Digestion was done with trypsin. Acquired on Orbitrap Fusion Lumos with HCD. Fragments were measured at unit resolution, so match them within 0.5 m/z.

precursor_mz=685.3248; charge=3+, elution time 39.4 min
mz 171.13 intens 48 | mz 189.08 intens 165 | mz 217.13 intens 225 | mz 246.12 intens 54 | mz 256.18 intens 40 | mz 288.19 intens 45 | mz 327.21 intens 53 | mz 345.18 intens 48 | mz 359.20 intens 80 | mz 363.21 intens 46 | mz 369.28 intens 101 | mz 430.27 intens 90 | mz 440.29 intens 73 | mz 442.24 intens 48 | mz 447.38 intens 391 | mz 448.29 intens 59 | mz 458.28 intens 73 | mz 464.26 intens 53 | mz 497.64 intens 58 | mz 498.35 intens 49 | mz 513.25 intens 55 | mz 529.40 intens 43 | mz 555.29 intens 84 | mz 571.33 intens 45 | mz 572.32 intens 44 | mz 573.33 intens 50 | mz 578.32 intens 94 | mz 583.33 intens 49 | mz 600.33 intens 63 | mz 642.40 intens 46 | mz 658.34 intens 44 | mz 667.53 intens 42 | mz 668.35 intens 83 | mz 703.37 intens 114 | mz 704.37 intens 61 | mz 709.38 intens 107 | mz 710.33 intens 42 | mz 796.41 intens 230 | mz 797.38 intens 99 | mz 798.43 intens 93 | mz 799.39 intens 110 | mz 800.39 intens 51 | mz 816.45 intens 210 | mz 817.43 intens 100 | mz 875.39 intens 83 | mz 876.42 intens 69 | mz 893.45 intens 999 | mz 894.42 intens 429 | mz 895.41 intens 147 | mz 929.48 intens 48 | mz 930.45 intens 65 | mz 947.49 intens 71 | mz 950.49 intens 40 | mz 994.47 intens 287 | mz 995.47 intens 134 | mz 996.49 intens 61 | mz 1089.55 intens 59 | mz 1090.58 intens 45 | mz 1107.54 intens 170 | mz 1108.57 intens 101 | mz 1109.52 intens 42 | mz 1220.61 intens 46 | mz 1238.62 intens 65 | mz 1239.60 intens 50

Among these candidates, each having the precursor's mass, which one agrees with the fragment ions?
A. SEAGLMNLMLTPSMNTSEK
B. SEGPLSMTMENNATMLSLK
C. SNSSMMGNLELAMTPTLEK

A, i.e. SEAGLMNLMLTPSMNTSEK. Looking at matched b and y ions, we get 19 for A, 2 for B and 2 for C.

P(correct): 0.99
Fragment matches:
| m/z | ion |
|---|---|
| 189.08 | a2 |
| 217.13 | b2 |
| 288.19 | b3 |
| 327.21 | b4-H2O |
| 363.21 | y3 |
| 430.27 | a5 |
| 440.29 | b5-H2O |
| 447.38 | y8++ |
| 458.28 | b5 |
| 464.26 | y4 |
| 571.33 | b6-H2O |
| 578.32 | y5 |
| 703.37 | b7 |
| 704.37 | b7 isotope |
| 709.38 | y6 |
| 710.33 | y6 isotope |
| 796.41 | y7 |
| 797.38 | y7 isotope |
| 816.45 | b8 |
| 817.43 | b8 isotope |
| 875.39 | y8-H2O |
| 893.45 | y8 |
| 894.42 | y8 isotope |
| 929.48 | b9-H2O |
| 930.45 | b9-NH3 |
| 947.49 | b9 |
| 994.47 | y9 |
| 995.47 | y9 isotope |
| 1089.55 | y10-H2O |
| 1107.54 | y10 |
| 1108.57 | y10 isotope |
| 1220.61 | y11-H2O |
| 1238.62 | y11 |
| 1239.60 | y11 isotope |